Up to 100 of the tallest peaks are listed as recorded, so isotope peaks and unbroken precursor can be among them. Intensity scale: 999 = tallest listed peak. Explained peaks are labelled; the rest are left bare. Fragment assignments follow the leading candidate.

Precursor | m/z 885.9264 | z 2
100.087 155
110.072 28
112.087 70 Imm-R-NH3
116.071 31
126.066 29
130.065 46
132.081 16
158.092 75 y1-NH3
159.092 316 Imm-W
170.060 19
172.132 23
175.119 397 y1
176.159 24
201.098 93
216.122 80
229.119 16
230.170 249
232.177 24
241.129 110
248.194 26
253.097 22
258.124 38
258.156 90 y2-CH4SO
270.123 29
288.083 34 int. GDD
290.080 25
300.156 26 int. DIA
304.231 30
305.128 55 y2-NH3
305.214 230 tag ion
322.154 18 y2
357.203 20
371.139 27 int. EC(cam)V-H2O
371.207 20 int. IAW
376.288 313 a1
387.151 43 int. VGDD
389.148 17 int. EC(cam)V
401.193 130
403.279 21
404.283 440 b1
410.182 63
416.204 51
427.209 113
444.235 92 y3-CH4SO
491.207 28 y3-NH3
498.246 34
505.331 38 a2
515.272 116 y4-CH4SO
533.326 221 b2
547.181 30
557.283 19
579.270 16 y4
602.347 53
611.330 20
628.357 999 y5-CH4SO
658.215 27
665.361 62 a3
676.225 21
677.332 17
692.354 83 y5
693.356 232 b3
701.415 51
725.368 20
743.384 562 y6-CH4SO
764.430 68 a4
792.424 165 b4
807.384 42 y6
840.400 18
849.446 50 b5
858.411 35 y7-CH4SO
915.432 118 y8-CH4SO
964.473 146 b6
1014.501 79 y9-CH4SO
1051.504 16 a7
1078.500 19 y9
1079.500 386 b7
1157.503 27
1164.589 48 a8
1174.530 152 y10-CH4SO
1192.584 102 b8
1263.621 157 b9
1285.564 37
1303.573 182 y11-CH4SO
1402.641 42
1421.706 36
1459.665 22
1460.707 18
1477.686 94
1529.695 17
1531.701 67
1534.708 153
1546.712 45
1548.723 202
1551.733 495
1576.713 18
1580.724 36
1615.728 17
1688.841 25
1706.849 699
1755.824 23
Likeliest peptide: (tmtpro)-VEC(cam)VGDDIAWM(ox)R
ID confidence: confident
Other contenders: none
PTMs: a TMTpro tag on the N-terminus, carbamidomethylation on C3 and oxidation on M11
Molecular formula: C69[13C]7H120N18[15N]2O24S2
Mass error: -1.1 ppm
Matched intensity: 62%
Source protein: Phosphoenolpyruvate carboxykinase [GTP], mitochondrial (PCK2, Q16822)
Position in protein: 323-334
Protein's organism: Homo sapiens
Measured neutral mass: 1769.838 Da
Residues whose order the peaks leave open: none

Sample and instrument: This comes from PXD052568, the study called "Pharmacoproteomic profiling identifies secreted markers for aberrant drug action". The sample material stems from Homo sapiens. Secretome or cell samples prepared by SP3 with trypsin/LysC digestion, TMT or TMTpro labelling, and high-pH reversed-phase fractionation. Nano-LC C18 (50 cm) separation, data-dependent HCD on Q Exactive or Orbitrap Fusion Lumos. Sample conditions: strain: HepaRG. Proteolytic enzyme: trypsin.